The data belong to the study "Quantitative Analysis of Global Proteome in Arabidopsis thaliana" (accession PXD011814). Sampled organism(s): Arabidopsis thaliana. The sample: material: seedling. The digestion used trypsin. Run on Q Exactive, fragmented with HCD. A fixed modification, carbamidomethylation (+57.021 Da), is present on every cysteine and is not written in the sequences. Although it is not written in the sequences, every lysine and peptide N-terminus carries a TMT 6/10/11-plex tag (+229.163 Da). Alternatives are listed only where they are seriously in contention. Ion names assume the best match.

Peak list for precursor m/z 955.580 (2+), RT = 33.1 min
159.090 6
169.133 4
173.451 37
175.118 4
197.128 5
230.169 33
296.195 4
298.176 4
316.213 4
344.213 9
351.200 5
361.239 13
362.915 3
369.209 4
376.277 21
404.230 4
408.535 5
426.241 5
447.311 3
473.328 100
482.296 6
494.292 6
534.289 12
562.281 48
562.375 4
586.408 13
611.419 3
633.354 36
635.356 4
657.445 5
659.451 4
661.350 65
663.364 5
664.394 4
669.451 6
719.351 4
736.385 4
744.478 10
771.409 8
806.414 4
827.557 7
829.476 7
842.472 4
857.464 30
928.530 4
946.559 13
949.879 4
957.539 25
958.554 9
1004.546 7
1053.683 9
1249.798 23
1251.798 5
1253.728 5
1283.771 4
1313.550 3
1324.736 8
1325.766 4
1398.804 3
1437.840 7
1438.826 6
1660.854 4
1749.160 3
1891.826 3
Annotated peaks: 376.277 -> y1 +K; 473.328 -> y2 +P; 586.408 -> y3 +L; 657.445 -> y4 +A; 744.478 -> y5 +S; 1053.683 -> y8 +VPL; 1249.798 -> y10 +PV; 344.213 -> b1 +N; 562.281 -> b2 +W[+31.9898]; 661.350 -> b3 +V; 857.464 -> b5 +PV; 1253.728 -> b9; 1324.736 -> b10 +A; 1437.840 -> b11 +L; 316.213 -> a1; 534.289 -> a2; 633.354 -> a3; 829.476 -> a5; 946.559 -> p-18^2; 169.133 -> internal VP-28; 197.128 -> internal VP; 296.195 -> internal VPV; 298.176 -> internal PLS; 482.296 -> internal PLSAL; 159.090 -> immonium W; 230.169 -> whole tag
Peptide call: NW[+31.9898]VPVVPLSALPK
How sure: fairly high
Chemical formula: C85[13C]8H150N18[15N]2O22
Theoretical neutral mass: 1909.1443 Da
Explained intensity: 67%
Precursor neutral mass: 1909.145 Da